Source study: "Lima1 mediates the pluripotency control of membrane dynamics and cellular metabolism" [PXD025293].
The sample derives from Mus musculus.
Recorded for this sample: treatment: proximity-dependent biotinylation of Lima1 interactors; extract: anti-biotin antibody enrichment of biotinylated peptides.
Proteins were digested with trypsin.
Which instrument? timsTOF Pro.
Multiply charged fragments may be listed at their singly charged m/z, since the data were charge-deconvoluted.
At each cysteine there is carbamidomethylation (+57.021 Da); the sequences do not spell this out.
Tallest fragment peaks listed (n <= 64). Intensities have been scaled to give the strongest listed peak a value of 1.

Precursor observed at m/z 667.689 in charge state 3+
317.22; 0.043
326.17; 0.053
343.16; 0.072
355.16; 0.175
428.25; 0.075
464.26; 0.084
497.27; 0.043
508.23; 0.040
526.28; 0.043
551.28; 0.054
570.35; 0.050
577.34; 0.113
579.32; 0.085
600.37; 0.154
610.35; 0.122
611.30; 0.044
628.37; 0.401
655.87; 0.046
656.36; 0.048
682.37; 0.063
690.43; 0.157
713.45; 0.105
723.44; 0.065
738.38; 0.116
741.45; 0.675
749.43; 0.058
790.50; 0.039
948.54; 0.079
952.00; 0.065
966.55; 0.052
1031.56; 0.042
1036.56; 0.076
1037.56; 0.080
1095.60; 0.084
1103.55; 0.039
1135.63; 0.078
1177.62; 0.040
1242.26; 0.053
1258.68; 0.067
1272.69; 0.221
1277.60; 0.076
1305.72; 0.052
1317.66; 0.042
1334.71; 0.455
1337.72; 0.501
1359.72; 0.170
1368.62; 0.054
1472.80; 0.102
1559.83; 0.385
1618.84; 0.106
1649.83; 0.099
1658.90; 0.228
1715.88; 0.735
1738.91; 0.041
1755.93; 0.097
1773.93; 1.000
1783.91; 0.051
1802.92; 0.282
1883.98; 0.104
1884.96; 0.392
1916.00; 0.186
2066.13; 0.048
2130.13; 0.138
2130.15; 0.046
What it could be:
#1 VQDVSLSHVCSVLLAFAR	0.99
PTMs: only the fixed ones; Molecular formula: C88H145N25O26S; Intensity explained: 35%; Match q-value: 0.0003; Protein: FAST kinase domain-containing protein 4 (Tbrg4, Q91YM4); Residues: 359-376; Observed mass: 2000.045 Da; Order taken from the database: V1-Q2, C10-V12, A15-R18
Interpreted peaks:
343.16: b3
464.26: y4
577.34: y5
690.43: y6
1036.56: y9
1037.56: y9 M+1
1135.63: y10
1272.69: y11
1359.72: y12
1472.80: y13
1559.83: y14
1658.90: y15
1773.93: y16
1883.98: y17-H2O
1884.96: y17-NH3